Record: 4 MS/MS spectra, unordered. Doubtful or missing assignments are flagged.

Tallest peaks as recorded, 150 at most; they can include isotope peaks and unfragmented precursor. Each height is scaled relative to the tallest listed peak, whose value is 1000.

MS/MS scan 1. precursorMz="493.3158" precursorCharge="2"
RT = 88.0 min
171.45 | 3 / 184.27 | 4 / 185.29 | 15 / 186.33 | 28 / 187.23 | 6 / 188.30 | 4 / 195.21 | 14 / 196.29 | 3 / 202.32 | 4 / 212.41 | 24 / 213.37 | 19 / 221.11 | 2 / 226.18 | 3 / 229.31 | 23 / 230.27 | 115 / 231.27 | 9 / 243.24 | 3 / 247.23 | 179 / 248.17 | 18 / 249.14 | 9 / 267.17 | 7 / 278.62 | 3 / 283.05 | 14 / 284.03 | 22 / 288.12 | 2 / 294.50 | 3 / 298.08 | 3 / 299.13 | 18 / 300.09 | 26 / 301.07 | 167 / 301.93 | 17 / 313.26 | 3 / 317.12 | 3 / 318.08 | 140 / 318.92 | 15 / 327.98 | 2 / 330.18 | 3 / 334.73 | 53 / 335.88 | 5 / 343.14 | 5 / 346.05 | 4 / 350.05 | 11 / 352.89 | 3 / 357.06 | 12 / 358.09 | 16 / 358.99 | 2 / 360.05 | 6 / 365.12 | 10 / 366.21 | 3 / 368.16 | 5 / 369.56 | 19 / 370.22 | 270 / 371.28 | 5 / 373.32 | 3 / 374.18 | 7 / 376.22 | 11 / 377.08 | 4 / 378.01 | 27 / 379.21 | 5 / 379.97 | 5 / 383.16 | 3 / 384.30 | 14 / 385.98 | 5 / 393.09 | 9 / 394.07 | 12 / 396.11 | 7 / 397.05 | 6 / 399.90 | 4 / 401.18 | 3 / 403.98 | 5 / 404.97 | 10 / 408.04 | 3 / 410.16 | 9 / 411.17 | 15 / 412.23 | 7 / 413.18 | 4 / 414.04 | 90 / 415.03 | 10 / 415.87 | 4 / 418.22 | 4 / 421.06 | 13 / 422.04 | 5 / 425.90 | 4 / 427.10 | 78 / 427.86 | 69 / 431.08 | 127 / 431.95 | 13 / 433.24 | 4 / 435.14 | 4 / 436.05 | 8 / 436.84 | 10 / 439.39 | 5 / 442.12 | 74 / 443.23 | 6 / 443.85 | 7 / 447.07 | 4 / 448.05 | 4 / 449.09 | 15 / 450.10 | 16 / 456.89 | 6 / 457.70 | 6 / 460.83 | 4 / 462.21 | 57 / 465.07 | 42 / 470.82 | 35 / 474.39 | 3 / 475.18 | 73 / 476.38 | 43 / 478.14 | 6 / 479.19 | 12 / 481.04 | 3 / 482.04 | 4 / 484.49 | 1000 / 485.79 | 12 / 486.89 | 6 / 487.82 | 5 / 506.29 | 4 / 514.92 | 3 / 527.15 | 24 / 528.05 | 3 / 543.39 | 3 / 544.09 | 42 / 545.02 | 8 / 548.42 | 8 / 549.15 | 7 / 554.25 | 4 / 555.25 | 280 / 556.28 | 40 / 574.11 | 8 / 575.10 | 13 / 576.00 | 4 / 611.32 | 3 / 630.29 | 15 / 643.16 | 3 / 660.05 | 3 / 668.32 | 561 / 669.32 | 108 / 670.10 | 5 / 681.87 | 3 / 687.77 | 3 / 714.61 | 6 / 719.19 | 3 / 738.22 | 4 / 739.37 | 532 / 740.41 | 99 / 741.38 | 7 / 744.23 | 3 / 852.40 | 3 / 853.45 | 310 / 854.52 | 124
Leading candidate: (+229.16)-LVILANN [0.98]
Chemical formula: C42[13C]4H81N10[15N]O12
Calculated monoisotopic mass: 984.6171 Da
Error: -0.0 ppm
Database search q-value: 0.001
Organism: Homo sapiens
Order taken from the database: L1-V2
Annotation: y3-18 at 300.09 | y3-17 at 301.07 | y3 at 318.08 | y4-17 at 414.04 | y4-17+i at 415.03 | y4 at 431.08 | y4+i at 431.95 | b2 at 442.12 | b2+i at 443.23 | p-18^2 at 484.49 | y5 at 544.09 | y5+i at 545.02 | b3 at 555.25 | b3+i at 556.28 | b4 at 668.32 | b4+i at 669.32 | b5 at 739.37 | b5+i at 740.41 | b6 at 853.45 | b6+i at 854.52

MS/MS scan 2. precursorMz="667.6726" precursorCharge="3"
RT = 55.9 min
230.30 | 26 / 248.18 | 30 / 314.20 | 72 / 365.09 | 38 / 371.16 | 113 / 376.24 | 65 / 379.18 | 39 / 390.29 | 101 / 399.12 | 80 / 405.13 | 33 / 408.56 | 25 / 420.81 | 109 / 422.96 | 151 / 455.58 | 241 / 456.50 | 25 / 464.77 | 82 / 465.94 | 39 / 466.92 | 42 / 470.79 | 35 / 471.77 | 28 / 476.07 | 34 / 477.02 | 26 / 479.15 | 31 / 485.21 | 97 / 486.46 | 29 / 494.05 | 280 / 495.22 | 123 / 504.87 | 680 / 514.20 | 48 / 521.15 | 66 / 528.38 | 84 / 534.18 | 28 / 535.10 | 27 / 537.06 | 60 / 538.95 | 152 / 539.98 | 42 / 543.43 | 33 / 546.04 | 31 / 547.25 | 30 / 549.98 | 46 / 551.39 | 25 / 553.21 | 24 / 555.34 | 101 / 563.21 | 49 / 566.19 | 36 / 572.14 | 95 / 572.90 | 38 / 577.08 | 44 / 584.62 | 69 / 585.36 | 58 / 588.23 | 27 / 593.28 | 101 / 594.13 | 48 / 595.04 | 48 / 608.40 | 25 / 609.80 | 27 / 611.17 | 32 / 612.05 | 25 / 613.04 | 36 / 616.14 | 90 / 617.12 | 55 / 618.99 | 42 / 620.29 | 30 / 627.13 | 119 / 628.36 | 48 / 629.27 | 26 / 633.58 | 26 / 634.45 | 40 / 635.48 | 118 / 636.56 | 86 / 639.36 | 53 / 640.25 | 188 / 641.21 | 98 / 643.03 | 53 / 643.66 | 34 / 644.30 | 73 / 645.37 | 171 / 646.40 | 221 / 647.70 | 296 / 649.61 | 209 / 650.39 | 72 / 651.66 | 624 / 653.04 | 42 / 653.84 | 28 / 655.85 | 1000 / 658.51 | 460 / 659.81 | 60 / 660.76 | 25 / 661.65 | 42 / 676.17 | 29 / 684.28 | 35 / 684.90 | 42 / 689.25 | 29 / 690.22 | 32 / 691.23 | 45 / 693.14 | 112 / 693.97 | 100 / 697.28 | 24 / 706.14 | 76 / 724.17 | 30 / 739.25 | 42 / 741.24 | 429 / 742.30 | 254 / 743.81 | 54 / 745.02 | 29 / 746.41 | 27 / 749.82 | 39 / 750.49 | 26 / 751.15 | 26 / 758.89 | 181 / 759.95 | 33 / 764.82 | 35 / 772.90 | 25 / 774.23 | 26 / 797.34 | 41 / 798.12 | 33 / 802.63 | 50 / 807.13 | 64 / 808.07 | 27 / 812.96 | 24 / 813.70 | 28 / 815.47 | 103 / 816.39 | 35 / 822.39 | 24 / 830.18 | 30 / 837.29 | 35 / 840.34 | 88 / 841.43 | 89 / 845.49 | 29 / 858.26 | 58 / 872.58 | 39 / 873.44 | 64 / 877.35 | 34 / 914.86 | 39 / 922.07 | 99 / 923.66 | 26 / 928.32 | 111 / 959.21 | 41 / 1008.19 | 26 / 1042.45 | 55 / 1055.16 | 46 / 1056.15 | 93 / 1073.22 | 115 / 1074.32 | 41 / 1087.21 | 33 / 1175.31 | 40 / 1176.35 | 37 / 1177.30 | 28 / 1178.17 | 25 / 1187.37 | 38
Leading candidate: (+229.16)-GQVLSTINTNQMNNTH [0.90]
Chemical formula: C79[13C]4H138N25[15N]O29S
Calculated monoisotopic mass: 1999.9948 Da
Error: +0.6 ppm
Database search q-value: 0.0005
Organism: Homo sapiens
Order taken from the database: G1-V3, S5-I7, N10-Q11, N14-H16
Annotation: y3 at 371.16 | b7^2 at 464.77 | y4 at 485.21 | b3 at 514.20 | b9^2 at 572.14 | y5 at 616.14 | b4 at 627.13 | b11^2 at 693.14 | b12^2 at 758.89 | b7 at 928.32 | y8 at 959.21 | b8 at 1042.45 | y9 at 1073.22 | y9+i at 1074.32

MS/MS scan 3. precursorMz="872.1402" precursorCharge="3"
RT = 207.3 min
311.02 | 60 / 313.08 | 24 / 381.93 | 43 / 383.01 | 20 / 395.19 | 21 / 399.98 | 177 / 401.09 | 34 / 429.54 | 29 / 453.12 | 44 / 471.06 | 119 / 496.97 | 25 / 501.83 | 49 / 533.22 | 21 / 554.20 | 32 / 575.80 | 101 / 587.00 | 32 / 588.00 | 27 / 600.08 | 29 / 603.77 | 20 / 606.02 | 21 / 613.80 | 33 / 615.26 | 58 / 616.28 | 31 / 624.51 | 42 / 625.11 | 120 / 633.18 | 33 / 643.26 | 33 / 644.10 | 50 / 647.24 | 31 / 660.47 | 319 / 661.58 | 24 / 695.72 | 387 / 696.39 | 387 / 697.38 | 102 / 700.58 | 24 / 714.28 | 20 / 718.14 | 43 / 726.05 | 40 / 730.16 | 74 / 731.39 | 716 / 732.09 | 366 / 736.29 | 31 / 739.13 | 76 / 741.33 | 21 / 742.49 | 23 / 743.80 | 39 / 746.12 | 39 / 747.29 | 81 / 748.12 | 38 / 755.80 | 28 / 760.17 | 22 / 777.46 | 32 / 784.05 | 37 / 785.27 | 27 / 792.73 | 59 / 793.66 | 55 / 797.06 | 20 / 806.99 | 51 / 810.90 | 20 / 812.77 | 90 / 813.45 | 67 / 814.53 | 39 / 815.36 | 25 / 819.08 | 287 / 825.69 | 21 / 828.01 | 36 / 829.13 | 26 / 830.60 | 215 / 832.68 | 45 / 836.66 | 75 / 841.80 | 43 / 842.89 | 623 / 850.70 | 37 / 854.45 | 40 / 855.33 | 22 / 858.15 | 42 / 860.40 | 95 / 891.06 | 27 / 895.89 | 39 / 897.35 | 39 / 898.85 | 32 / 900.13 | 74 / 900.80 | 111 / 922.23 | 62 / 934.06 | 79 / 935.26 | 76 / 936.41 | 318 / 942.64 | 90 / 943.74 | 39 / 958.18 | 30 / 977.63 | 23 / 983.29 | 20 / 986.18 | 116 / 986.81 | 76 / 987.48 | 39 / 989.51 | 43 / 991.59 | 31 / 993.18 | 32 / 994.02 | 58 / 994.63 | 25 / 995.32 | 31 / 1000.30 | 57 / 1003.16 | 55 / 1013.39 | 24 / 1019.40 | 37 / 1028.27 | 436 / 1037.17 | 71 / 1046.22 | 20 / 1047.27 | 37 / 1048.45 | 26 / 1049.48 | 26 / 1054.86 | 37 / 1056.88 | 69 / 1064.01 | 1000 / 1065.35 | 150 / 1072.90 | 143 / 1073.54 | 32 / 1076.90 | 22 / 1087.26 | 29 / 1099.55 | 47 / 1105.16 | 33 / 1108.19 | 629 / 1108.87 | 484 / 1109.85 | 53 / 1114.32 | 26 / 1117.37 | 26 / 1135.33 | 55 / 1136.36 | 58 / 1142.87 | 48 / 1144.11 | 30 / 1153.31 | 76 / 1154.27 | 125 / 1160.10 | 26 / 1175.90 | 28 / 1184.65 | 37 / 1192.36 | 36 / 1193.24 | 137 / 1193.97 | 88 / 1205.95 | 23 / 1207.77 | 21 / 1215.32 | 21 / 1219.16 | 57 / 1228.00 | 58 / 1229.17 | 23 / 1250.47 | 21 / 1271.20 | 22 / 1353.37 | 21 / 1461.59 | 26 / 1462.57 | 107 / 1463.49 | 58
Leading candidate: (+229.16)-AFLADPSAFVAAAPVAAATTAAPAAAA [0.60]; other [0.40]
Annotation: y5 at 399.98 | y5+i at 401.09 | y6 at 471.06 | b10^2 or y8-18 at 625.11 | y8 at 643.26 | b11^2 at 660.47 | b13^2 at 731.39 | b5 at 747.29 | b5+i at 748.12 | b17^2 at 900.80 | b18^2 at 936.41 | b20-18^2 at 1028.27 | b21^2 at 1072.90 | b22^2 at 1108.19

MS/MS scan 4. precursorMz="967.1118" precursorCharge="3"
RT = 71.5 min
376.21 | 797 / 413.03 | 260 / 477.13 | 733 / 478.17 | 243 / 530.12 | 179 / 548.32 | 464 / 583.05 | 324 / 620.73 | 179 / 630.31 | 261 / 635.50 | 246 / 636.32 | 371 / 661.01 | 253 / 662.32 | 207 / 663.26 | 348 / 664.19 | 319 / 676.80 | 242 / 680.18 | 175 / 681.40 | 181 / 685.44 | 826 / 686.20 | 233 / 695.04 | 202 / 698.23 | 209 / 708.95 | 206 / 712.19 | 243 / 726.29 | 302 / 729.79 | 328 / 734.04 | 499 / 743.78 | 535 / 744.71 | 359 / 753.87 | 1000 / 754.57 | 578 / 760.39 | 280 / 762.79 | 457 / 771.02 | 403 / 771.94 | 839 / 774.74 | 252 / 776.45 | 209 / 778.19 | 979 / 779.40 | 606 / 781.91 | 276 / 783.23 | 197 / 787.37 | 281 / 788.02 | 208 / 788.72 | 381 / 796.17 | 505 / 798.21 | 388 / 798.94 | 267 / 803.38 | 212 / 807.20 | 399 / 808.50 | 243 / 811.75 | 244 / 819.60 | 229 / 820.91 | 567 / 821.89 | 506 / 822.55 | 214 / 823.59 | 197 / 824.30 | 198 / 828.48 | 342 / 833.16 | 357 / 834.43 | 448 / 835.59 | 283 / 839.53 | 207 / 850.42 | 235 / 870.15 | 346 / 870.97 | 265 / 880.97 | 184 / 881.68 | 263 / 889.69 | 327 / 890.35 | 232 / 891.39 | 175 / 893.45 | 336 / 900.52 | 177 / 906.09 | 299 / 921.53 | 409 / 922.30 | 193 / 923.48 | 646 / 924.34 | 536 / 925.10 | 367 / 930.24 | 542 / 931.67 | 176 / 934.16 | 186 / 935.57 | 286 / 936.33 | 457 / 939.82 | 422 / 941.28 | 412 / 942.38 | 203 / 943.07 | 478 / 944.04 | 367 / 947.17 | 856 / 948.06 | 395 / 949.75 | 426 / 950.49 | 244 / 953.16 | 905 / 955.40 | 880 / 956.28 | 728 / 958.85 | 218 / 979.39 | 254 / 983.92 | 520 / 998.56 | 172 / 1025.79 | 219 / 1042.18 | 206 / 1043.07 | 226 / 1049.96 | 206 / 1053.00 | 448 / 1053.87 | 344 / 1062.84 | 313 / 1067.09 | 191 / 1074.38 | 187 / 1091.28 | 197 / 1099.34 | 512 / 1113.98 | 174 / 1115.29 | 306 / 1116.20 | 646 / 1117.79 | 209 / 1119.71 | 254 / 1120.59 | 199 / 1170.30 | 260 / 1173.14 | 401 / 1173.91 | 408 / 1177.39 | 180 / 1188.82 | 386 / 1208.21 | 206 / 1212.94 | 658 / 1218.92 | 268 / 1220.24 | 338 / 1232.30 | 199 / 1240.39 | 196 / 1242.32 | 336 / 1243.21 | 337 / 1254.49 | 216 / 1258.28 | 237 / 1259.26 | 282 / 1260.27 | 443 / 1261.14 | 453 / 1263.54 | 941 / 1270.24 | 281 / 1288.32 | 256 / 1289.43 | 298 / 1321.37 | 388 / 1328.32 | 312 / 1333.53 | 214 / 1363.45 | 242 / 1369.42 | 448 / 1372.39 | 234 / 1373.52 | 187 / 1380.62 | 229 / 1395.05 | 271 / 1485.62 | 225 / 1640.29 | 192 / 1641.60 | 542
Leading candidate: no peptide assigned

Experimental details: This sample is of Homo sapiens origin. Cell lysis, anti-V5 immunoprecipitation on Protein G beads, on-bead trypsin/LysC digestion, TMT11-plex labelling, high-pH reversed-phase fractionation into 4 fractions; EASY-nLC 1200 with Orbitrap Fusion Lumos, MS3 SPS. The sample: strain: WM3918; material: melanoma cells; genotype: CRKL overexpression; extract: anti-V5 immunoprecipitation; multiplexed groups: V5-tagged CRKL bait (6 replicates) and untagged CRKL control (5 replicates). The enzyme used for digestion was trypsin. Fragmentation by CID; spectra measured on Orbitrap Fusion Lumos. Fragment tolerance: 0.5 m/z.